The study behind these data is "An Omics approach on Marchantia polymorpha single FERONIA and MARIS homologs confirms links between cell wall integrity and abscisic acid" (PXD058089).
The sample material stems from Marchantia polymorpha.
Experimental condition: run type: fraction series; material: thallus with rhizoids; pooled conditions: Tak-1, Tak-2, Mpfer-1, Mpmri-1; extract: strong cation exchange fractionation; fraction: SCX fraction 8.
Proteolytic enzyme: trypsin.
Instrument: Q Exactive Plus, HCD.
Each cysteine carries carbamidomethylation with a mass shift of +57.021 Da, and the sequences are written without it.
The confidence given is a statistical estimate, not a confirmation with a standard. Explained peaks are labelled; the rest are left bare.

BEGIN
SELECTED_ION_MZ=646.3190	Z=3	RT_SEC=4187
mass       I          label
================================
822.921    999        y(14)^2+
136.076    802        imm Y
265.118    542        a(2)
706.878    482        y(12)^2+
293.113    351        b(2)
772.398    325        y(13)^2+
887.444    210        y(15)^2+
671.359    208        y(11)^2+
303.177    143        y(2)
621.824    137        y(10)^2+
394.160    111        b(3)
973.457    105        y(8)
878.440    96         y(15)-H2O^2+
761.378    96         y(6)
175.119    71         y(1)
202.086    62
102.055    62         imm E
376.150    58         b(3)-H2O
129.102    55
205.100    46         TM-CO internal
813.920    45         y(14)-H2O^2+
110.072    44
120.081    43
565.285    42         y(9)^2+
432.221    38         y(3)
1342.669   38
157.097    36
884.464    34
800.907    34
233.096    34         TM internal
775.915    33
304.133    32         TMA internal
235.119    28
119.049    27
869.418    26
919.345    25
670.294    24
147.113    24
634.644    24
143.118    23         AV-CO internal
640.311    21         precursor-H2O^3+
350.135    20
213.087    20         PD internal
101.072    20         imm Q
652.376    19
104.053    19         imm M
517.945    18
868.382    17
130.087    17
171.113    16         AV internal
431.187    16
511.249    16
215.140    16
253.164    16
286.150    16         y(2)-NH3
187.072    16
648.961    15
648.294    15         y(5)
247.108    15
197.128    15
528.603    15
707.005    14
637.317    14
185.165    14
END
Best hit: YETMAVLRPDISEEQR
ID confidence: firm
Chemical formula: C82H133N23O29S | Theoretical neutral mass: 1935.9360 Da | Precursor error: -0.4 ppm | Share of listed intensity explained: 86% | Bond coverage: 13 of 15 | Residues the ladder does not order: P9-D10, S12-E13